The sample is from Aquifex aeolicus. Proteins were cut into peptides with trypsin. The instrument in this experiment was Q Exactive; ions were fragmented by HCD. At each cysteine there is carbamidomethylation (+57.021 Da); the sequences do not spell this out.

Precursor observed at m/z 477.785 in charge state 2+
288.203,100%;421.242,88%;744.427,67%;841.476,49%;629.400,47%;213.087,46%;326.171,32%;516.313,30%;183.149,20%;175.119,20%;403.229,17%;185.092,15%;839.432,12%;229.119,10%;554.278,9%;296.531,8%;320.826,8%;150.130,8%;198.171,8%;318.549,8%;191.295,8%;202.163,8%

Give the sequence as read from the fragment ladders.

The precursor m/z of 477.785 at charge 2+ translates to a neutral mass of 953.555 Da.

The y series goes from the C-terminus, and its starting value is water plus a proton (19.018):
y1 175.119: +156.101 = R
y2 288.203: +113.084 = L/I
y3 403.229: +115.026 = D
y4 516.313: +113.084 = L/I
y5 629.400: +113.087 = L/I
y6 744.427: +115.027 = D
y7 841.476: +97.049 = P
Interval from the last y ion to the full peptide (MH+): 113.09 = L/I

Answer: the peptide is LPDLIDLR, with calculated mass 953.555 Da. These steps cannot tell L from I.

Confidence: very strong
Assigned peaks: [(175.119, "y(1)"), (288.203, "y(2)"), (403.229, "y(3)"), (516.313, "y(4)"), (629.400, "y(5)"), (744.427, "y(6)"), (841.476, "y(7)"), (421.242, "y(7)++"), (326.171, "b(3)"), (183.149, "a(2)"), (185.092, "internal PD-CO"), (213.087, "internal PD"), (229.119, "internal DL"), (554.278, "internal PDLID")]